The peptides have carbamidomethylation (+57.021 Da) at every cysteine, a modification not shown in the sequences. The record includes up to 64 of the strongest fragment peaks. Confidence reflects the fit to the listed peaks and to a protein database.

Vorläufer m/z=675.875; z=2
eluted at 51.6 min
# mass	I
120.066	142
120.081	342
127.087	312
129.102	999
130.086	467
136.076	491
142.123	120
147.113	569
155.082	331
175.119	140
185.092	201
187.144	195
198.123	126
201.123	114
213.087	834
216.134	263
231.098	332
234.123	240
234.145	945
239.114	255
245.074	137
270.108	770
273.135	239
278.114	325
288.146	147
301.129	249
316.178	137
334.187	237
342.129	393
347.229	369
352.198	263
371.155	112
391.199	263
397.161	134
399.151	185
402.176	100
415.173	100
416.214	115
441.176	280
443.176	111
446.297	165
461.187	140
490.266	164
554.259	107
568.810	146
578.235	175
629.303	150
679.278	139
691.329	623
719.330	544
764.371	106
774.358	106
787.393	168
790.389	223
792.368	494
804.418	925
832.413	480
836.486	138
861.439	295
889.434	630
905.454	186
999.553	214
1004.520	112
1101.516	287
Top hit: ITHYNYLVLSK
Chance of being right: 99%
PTMs: none; Theoretical neutral mass: 1349.7343 Da; Matched intensity: 42%; Measured neutral mass: 1349.735 Da; Residues whose order the peaks leave open: I1-T2
Annotation:
y1-H2O: 129.102
y1-NH3: 130.086
immonium Y: 136.076
y1: 147.113
a2: 187.144
y2-H2O: 216.134
y2: 234.145
b3-H2O: 334.187
y3: 347.229
b3: 352.198
int. NYL: 391.199
int. THY: 402.176
int. HYN: 415.173
int. YNY: 441.176
y4: 446.297
int. NYLV: 490.266
int. YNYL: 554.259
y9 2+: 568.810
int. HYNY: 578.235
b5: 629.303
a6: 764.371
b6-H2O: 774.358
b6: 792.368
y7: 836.486
b7: 905.454
y8: 999.553
b8: 1004.520

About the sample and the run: Protein cleavage by trypsin. Acquired on Q Exactive.